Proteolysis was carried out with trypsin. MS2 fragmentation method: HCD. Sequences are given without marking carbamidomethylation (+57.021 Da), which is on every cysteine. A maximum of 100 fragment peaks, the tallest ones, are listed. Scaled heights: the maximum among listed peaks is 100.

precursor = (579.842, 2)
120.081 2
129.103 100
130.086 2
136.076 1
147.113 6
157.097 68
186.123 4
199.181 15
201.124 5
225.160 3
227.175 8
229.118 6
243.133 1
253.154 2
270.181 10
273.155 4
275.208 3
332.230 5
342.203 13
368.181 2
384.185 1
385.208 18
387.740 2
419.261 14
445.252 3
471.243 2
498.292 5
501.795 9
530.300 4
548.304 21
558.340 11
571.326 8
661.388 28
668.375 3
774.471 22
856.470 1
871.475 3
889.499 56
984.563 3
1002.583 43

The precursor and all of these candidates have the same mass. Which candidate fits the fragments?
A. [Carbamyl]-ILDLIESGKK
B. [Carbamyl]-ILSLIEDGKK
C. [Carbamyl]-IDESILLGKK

[Carbamyl]-ILDLIESGKK, labeled A.

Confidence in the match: 99%
Fragment annotation:
* 147.113 = y1 +K
* 275.208 = y2 +K
* 332.230 = y3 +G
* 419.261 = y4 +S
* 548.304 = y5 +E
* 661.388 = y6 +I
* 774.471 = y7 +L
* 387.740 = y7^2
* 889.499 = y8 +D
* 445.252 = y8^2
* 1002.583 = y9 +L
* 501.795 = y9^2
* 157.097 = b1 +[Carbamyl]-I
* 270.181 = b2 +L
* 385.208 = b3 +D
* 498.292 = b4 +L
* 130.086 = y1-17
* 984.563 = y9-18
* 129.103 = a1
* 571.326 = precursor-17^2
* 186.123 = int(GK)
* 199.181 = int(LI-28)
* 201.124 = int(LD-28)
* 227.175 = int(LI)
* 229.118 = int(LD)
* 243.133 = int(IE)
* 273.155 = int(SGK)
* 342.203 = int(LDL)
* 471.243 = int(DLIE)